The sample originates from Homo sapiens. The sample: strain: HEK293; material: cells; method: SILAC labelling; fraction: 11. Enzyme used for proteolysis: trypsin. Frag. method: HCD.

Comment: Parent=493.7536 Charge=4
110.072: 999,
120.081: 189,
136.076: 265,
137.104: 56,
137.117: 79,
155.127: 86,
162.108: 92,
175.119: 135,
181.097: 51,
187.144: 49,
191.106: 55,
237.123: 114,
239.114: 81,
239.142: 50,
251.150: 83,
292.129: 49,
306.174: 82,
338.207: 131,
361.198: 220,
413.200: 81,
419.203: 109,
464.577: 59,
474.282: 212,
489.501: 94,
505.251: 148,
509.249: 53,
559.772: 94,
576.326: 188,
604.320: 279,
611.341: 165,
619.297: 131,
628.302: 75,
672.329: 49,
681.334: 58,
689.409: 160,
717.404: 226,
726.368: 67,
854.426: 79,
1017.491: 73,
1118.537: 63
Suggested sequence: GRGFSVLHTYQDHLWR, 0.99
Mods: none
Theoretical neutral mass: 1970.9864 Da
Mass error: -0.5 ppm
Explained intensity: 83%
Species: Homo sapiens
Stretches of unproven order: G1-S5
Assignments:
m/z 110.07: immonium H
m/z 120.08: immonium F
m/z 136.08: immonium Y
m/z 175.12: y1
m/z 239.11: int(HT)
m/z 251.15: int(LH)
m/z 292.13: int(YQ)
m/z 306.17: y4(2+)
m/z 361.20: y2
m/z 419.20: y9(3+)
m/z 474.28: y3
m/z 489.50: prec-17(4+)
m/z 505.25: b5
m/z 509.25: y7(2+)
m/z 559.77: y8(2+)
m/z 576.33: a6
m/z 604.32: b6
m/z 611.34: y4
m/z 619.30: y9-18(2+)
m/z 628.30: y9(2+)
m/z 672.33: b12-18(2+)
m/z 681.33: b12(2+)
m/z 689.41: a7
m/z 717.40: b7
m/z 726.37: y5
m/z 854.43: y6
m/z 1017.49: y7
m/z 1118.54: y8